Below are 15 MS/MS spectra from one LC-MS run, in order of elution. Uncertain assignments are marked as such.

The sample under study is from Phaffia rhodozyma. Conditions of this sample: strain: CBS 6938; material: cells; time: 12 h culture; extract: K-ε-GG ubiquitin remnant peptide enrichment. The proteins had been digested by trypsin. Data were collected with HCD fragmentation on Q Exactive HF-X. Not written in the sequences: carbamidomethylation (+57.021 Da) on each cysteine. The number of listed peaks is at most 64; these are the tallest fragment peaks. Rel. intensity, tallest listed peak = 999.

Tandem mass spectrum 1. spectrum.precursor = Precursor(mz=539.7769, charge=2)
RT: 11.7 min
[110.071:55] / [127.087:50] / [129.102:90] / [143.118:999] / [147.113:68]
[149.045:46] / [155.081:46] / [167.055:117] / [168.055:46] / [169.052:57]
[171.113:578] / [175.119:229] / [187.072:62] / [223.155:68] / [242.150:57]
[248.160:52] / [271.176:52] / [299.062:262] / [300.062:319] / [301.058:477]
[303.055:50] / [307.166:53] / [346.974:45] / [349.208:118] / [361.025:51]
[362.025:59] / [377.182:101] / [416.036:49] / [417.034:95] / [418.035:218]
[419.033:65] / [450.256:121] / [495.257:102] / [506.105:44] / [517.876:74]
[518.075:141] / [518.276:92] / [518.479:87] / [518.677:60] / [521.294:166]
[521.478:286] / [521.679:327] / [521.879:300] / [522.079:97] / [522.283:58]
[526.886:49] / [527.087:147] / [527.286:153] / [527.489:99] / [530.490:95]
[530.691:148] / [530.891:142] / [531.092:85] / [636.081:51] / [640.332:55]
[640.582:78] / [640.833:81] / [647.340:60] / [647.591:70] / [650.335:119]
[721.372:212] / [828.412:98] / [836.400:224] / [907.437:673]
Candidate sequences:
1. AVADAEATTTK selected as M+1	99%
Mods: none
Theoretical neutral mass: 1076.5350 Da
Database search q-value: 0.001
Taxon: Phaffia rhodozyma
Matched peaks: y1-H2O at 129.102, a2 at 143.118, y1 at 147.113, b2 at 171.113, b3 at 242.150, y2 at 248.160, y3 at 349.208, y4 at 450.256, y5 at 521.294, y6 at 650.335, y7 at 721.372, y8 at 836.400, y9 at 907.437

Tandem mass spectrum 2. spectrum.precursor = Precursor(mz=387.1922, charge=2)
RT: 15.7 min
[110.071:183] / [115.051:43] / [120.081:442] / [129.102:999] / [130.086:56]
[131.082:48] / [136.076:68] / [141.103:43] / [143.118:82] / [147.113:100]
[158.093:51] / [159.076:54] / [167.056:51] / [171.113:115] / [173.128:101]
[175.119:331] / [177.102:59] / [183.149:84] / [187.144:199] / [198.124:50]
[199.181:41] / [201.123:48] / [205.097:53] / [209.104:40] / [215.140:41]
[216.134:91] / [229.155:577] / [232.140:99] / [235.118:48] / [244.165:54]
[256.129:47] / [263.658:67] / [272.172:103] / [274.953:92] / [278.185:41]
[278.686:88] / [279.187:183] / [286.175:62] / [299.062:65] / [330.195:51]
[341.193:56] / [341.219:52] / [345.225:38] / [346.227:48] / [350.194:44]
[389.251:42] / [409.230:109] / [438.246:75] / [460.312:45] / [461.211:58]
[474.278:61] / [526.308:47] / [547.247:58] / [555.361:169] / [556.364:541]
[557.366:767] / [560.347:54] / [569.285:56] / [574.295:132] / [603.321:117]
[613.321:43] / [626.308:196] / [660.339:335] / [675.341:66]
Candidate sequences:
1. FGMGPHK	65%
Matched peaks: imm(H) at 110.071, imm(F) at 120.081, y1-H2O at 129.102, y1-NH3 at 130.086, y1 at 147.113, a2 at 177.102, b2 at 205.097, y4 at 438.246, y5 at 569.285, y6 at 626.308

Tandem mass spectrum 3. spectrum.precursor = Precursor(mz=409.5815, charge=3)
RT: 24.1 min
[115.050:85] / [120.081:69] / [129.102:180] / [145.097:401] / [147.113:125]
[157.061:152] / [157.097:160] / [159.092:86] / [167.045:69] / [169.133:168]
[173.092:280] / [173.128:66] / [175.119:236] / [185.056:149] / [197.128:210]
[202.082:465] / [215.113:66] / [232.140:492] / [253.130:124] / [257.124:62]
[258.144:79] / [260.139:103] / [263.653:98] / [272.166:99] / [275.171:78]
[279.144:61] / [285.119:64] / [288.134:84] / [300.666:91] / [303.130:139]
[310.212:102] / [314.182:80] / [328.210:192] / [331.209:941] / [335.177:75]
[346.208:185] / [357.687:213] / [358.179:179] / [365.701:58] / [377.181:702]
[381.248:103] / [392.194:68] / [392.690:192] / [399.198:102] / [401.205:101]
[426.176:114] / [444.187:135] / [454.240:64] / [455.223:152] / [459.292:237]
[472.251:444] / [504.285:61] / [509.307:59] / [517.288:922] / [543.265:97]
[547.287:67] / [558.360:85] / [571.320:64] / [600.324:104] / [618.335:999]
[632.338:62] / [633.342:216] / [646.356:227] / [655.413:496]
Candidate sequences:
1. TKGNAVPVIAQK selected as M+1	99%
Mods: none
Theoretical neutral mass: 1224.7190 Da
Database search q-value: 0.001
Taxon: Phaffia rhodozyma
Matched peaks: y1-H2O at 129.102, y1 at 147.113, y2-NH3 at 258.144, y2 at 275.171, y6(2+) at 328.210, y3 at 346.208, b5-H2O at 454.240, b5-NH3 at 455.223, y4 at 459.292, b5 at 472.251, y5 at 558.360, b6 at 571.320, y6 at 655.413

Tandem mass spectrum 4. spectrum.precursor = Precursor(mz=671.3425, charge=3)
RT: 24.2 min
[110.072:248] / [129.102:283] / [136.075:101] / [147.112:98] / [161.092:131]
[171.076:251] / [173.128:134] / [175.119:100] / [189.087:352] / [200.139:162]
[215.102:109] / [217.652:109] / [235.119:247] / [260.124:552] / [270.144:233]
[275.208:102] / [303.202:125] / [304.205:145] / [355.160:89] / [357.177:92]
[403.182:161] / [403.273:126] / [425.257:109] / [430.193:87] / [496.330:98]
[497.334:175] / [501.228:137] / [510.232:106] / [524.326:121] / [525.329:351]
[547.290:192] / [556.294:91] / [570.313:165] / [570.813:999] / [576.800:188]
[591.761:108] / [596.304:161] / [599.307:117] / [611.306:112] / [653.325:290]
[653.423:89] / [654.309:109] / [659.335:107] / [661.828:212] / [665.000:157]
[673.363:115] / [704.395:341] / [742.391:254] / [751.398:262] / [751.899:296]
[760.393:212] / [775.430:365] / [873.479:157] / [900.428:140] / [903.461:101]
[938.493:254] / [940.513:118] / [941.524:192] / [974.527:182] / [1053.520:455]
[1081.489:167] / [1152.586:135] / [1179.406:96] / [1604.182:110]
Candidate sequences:
1. TSSPHPVGHHTLSSSPLNR selected as M+1	99%
Mods: none
Theoretical neutral mass: 2010.0031 Da
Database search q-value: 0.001
Taxon: Phaffia rhodozyma
Matched peaks: imm(H) at 110.072, a2 at 161.092, b2-H2O at 171.076, y1 at 175.119, b2 at 189.087, b4-H2O at 355.160, b5 at 510.232, y10-H2O(2+) at 547.290, y10(2+) at 556.294, parent-H2O(3+) at 665.000, y6 at 673.363, y7-H2O at 742.391, y14(2+) at 751.398, y14(2+) iso1 at 751.899, y7 at 760.393, y8 at 873.479, b9 at 900.428, y17-NH3(2+) at 903.461, y9 at 974.527

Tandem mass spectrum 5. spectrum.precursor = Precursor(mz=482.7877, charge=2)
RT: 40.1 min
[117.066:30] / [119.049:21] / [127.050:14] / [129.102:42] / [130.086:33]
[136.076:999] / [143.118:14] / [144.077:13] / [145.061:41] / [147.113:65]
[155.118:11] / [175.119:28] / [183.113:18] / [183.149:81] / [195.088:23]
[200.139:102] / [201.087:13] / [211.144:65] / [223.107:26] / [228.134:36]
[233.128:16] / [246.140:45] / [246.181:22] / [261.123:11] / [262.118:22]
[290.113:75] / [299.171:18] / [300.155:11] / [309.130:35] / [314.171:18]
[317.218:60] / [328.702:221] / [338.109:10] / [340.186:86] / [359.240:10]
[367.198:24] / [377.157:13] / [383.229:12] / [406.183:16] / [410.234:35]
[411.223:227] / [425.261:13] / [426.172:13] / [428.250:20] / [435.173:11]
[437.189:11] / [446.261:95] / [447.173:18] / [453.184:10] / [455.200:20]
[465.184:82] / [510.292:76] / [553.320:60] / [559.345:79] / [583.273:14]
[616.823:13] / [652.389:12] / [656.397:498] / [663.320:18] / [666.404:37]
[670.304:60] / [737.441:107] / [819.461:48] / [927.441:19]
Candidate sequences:
1. NIALQLHR	65%
Matched peaks: y1 at 175.119, a2 at 200.139, b2 at 228.134, b3 at 299.171, y3 at 425.261, y4 at 553.320, y5 at 666.404, y6 at 737.441

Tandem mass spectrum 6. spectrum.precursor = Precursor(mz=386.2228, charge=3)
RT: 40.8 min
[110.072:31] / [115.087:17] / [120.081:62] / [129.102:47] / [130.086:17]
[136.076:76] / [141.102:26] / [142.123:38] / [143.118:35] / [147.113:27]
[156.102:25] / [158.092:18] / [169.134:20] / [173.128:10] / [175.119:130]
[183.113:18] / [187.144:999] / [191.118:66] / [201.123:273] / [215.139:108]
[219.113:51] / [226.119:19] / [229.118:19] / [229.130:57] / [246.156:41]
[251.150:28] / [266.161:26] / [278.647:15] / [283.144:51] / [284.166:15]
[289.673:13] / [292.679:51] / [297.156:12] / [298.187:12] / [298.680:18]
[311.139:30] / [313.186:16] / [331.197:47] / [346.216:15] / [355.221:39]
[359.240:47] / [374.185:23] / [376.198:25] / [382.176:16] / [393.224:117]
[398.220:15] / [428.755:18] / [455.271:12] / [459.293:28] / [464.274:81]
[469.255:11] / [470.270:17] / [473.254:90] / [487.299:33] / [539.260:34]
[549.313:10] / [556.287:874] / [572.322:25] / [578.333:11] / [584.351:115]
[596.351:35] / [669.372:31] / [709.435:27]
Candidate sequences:
1. DIAFLHKPSK selected as M+1	98%
Mods: none
Theoretical neutral mass: 1154.6448 Da
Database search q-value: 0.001
Taxon: Phaffia rhodozyma
Matched peaks: imm(H) at 110.072, imm(F) at 120.081, y1-H2O at 129.102, y1-NH3 at 130.086, y1 at 147.113, a2 at 201.123, b2 at 229.118, y5-H2O(2+) at 289.673, y5(2+) at 298.680, y3-H2O at 313.186, y3 at 331.197, y6-H2O(2+) at 346.216, y6(2+) at 355.221, y7(2+) at 428.755, y8-H2O(2+) at 455.271, y4 at 459.293, y8(2+) at 464.274, y5 at 596.351, y6 at 709.435

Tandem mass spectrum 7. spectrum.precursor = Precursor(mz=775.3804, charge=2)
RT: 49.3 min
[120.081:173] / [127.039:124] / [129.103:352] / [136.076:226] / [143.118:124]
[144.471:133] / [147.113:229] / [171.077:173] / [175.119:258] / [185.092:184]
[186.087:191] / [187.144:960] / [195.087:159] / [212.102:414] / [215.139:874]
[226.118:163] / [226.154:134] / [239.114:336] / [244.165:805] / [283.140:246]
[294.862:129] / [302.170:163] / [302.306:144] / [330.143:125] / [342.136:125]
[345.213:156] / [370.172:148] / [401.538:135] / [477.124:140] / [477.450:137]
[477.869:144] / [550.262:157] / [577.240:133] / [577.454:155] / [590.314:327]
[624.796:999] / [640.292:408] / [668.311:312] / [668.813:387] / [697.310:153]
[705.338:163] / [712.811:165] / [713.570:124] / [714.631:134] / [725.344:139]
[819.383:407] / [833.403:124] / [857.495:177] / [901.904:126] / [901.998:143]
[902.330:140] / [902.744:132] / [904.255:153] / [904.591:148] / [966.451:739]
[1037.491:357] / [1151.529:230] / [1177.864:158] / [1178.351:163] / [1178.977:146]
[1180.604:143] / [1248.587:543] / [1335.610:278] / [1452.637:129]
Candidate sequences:
1. TLSPNAFNN[+0.9840]GSTTPK	98%
Mods: deamidation on N9
Theoretical neutral mass: 1548.7420 Da
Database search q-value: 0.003
Taxon: Phaffia rhodozyma
Matched peaks: imm(F) at 120.081, y1-H2O at 129.103, y1 at 147.113, internal SP at 185.092, internal NA at 186.087, a2 at 187.144, internal PN at 212.102, b2 at 215.139, y2-H2O at 226.154, y2 at 244.165, internal PNA at 283.140, b3 at 302.170, y3 at 345.213, internal SPNA at 370.172, y6 at 590.314, y12(2+) at 624.796, y13(2+) at 668.311, y13(2+) iso1 at 668.813, y7 at 705.338, y8 at 819.383, y9 at 966.451, y10 at 1037.491, y11 at 1151.529, y12 at 1248.587, y13 at 1335.610

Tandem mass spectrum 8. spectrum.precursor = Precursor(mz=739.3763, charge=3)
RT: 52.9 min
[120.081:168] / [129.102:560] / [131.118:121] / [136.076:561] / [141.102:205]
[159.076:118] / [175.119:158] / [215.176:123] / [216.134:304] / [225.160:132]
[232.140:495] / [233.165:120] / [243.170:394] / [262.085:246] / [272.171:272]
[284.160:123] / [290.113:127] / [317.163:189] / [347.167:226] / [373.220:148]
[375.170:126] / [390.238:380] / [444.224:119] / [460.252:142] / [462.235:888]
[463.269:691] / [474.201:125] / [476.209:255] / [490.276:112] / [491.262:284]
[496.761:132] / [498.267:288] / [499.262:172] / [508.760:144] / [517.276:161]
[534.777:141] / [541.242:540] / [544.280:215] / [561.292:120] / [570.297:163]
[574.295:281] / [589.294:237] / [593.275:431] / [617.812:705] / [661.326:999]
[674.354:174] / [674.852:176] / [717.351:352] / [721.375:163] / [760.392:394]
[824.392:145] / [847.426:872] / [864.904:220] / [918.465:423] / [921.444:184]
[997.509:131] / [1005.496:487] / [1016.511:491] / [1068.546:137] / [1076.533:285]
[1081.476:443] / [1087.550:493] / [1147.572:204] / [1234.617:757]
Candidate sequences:
1. SKPSPPFANAAAASASVSNSPTR selected as M+1	99%
Mods: none
Theoretical neutral mass: 2214.1029 Da
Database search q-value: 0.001
Taxon: Phaffia rhodozyma
Matched peaks: imm(F) at 120.081, y1 at 175.119, b2 at 216.134, y3 at 373.220, y4 at 460.252, b10(2+) at 499.262, b11(2+) at 534.777, b12-H2O(2+) at 561.292, b12(2+) at 570.297, y5 at 574.295, y6 at 661.326, y7 at 760.392, y8 at 847.426, y9 at 918.465, b10 at 997.509, y10 at 1005.496, b11 at 1068.546, y11 at 1076.533, y12 at 1147.572

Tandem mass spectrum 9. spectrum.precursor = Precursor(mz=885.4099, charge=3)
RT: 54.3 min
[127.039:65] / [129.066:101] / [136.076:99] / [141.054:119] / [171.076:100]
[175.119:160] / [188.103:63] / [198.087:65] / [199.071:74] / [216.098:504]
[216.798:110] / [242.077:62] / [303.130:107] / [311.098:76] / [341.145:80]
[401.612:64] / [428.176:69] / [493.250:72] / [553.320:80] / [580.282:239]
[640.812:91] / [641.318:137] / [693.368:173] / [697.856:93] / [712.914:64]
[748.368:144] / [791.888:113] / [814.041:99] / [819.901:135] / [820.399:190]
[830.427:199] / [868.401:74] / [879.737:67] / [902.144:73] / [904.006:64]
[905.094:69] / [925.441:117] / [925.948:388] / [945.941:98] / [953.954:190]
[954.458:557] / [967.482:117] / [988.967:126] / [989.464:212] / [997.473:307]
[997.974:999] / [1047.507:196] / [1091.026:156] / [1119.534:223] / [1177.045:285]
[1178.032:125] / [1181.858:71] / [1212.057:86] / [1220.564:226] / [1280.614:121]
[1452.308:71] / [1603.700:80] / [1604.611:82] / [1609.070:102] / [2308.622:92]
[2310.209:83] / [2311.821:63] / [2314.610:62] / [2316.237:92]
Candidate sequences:
1. TNSNGSVSGPN[+0.9840]GGMLGQQHHLGSFNR	45%
2. TNSNGSVSGPNGGMLGQQ[+0.9840]HHLGSFNR	25%
3. TNSNGSVSGPNGGMLGQ[+0.9840]QHHLGSFNR	20%
Taxon: Phaffia rhodozyma
Matched peaks for the first candidate: y1 at 175.119, a2 at 188.103, b2-H2O at 198.087, b2-NH3 at 199.071, b2 at 216.098, b3 at 303.130, y5 at 580.282, y11(2+) at 640.812, y11(2+) iso1 at 641.318, y6 at 693.368, y15(2+) at 819.901, y15(2+) iso1 at 820.399, y7 at 830.427, y16-H2O(2+) at 868.401, parent-NH3(3+) at 879.737, y17(2+) at 925.948, y18-NH3(2+) at 945.941, y18(2+) at 954.458, y8 at 967.482, y19-H2O(2+) at 988.967, y19-NH3(2+) at 989.464, y19(2+) at 997.974, y20(2+) at 1047.507, y21(2+) at 1091.026, y22(2+) at 1119.534, y11 at 1280.614

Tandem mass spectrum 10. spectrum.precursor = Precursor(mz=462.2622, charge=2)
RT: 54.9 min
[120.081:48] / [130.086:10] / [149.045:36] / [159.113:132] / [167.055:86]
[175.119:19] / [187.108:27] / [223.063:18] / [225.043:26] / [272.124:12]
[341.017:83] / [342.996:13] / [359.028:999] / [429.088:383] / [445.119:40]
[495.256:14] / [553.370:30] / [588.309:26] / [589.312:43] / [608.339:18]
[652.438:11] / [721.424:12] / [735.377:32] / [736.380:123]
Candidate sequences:
1. TTIIGFGSK	80%
Matched peaks: imm(F) at 120.081, y1-NH3 at 130.086, y5 at 495.256, y6 at 608.339, y7 at 721.424

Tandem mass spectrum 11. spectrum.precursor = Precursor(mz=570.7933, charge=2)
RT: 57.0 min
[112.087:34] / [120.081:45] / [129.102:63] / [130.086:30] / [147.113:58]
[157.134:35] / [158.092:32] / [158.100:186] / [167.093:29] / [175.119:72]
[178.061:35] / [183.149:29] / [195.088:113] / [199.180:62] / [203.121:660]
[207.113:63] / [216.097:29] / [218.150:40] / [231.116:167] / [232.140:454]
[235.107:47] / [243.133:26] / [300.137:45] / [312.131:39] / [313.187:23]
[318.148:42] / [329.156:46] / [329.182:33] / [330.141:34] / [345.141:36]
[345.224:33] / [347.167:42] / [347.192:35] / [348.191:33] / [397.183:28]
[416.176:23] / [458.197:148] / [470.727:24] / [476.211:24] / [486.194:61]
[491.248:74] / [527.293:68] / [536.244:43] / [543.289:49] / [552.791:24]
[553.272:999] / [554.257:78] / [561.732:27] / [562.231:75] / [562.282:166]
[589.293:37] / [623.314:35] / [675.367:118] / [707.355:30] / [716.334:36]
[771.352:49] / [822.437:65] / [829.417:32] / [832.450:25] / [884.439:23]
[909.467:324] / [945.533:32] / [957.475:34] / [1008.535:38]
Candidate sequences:
1. MVSFISQEAK selected as M+1	99%
Mods: none
Theoretical neutral mass: 1138.5692 Da
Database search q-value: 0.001
Taxon: Phaffia rhodozyma
Matched peaks: imm(F) at 120.081, y1-H2O at 129.102, y1-NH3 at 130.086, y1 at 147.113, a2 at 203.121, y2 at 218.150, b2 at 231.116, b3-H2O at 300.137, b3 at 318.148, y3-H2O at 329.182, internal SQE at 345.141, y3 at 347.192, internal SFI at 348.191, internal SQEA at 416.176, y5 at 562.282, y6 at 675.367, y7 at 822.437, y8 at 909.467, y9 at 1008.535

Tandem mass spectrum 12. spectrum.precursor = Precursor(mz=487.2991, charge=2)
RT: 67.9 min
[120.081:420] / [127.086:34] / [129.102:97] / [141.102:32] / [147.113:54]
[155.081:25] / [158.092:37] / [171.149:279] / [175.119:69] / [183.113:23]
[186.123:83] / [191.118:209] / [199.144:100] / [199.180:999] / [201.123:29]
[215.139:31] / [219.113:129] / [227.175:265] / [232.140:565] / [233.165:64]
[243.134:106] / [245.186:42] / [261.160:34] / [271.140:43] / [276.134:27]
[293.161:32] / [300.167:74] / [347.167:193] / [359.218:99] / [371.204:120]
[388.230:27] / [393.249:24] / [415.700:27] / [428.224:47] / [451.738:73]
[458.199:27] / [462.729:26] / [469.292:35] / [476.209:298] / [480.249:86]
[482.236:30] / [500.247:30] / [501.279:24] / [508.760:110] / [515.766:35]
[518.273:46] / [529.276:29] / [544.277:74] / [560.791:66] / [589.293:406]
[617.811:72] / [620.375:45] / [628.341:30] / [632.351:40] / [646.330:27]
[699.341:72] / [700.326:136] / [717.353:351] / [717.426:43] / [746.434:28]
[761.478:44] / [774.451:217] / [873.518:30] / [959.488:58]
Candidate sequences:
1. VVGPGGLFVK selected as M+1	85%
Mods: none
Theoretical neutral mass: 971.5804 Da
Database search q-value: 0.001
Taxon: Phaffia rhodozyma
Matched peaks: imm(F) at 120.081, y1-H2O at 129.102, y1 at 147.113, a2 at 171.149, b2 at 199.144, y7(2+) at 359.218, y3 at 393.249, y6 at 620.375, y7 at 717.426, y8 at 774.451, y9 at 873.518

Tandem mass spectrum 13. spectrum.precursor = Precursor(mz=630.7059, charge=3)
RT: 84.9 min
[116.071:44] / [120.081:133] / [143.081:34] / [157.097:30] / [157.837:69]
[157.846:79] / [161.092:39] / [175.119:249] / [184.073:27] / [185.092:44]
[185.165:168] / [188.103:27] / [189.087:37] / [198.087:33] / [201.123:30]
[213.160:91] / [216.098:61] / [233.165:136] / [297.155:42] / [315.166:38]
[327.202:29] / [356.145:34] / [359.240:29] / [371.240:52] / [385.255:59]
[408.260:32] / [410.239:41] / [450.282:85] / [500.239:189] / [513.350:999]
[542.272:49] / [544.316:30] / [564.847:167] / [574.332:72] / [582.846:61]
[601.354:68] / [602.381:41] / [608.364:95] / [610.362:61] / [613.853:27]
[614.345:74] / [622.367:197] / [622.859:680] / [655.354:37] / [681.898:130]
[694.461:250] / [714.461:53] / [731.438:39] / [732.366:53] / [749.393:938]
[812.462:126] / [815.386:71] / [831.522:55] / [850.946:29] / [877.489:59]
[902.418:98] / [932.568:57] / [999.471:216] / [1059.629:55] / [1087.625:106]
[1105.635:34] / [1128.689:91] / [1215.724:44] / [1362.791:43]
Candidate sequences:
1. VLNTVFSPVTHPLLPVR selected as M+1	99%
Mods: none
Theoretical neutral mass: 1888.0935 Da
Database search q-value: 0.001
Taxon: Phaffia rhodozyma
Matched peaks: imm(F) at 120.081, y1 at 175.119, a2 at 185.165, b2 at 213.160, internal NTV-H2O at 297.155, internal NTV at 315.166, b3 at 327.202, y3 at 371.240, b4-H2O at 410.239, y10(2+) at 564.847, y11(2+) at 608.364, y12(2+) at 681.898, y6 at 694.461, y13(2+) at 731.438, y7 at 831.522, y8 at 932.568, y10 at 1128.689, y11 at 1215.724, y12 at 1362.791

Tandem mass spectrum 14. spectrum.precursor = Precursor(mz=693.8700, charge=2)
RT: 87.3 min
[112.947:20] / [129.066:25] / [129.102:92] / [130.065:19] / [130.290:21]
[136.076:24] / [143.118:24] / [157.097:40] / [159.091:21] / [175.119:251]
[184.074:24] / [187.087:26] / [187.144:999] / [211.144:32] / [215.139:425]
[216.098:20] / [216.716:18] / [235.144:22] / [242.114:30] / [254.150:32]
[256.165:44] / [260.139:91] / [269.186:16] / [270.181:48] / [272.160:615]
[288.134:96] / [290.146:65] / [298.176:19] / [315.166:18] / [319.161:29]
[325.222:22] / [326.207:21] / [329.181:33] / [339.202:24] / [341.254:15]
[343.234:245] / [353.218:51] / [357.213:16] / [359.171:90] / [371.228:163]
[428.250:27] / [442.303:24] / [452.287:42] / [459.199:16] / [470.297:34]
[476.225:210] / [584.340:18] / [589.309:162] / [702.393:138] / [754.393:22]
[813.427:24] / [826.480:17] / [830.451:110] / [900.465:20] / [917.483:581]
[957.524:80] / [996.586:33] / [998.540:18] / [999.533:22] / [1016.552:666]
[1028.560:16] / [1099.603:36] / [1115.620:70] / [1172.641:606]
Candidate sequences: no peptide assigned

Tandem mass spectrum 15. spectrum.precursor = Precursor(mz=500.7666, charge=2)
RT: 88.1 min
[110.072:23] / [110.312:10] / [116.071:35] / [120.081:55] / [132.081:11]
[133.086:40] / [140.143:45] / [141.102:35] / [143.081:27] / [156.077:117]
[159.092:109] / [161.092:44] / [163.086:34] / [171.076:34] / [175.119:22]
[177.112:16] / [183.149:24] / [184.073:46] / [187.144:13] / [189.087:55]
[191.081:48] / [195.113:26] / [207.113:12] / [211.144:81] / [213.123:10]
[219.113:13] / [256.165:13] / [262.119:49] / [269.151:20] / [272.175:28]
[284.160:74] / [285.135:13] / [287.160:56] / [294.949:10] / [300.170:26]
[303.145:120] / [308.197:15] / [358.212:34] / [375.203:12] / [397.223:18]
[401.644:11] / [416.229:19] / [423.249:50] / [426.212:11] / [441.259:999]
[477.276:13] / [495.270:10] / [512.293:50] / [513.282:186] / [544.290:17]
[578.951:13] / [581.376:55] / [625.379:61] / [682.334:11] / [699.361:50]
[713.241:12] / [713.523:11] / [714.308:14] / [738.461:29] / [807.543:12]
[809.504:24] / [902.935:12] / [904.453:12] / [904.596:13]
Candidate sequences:
1. STLWPLFH	99%
Mods: none
Theoretical neutral mass: 999.5178 Da
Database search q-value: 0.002
Taxon: Phaffia rhodozyma
Termini: one end was not made by the enzyme
Matched peaks: imm(H) at 110.072, imm(F) at 120.081, y1 at 156.077, imm(W) at 159.092, a2 at 161.092, b2-H2O at 171.076, b2 at 189.087, b3-H2O at 284.160, y2-H2O at 285.135, y2 at 303.145, internal PLF at 358.212, internal LWP at 397.223, y3 at 416.229, y4-H2O at 495.270, y4 at 513.282, internal WPLF at 544.290, y5 at 699.361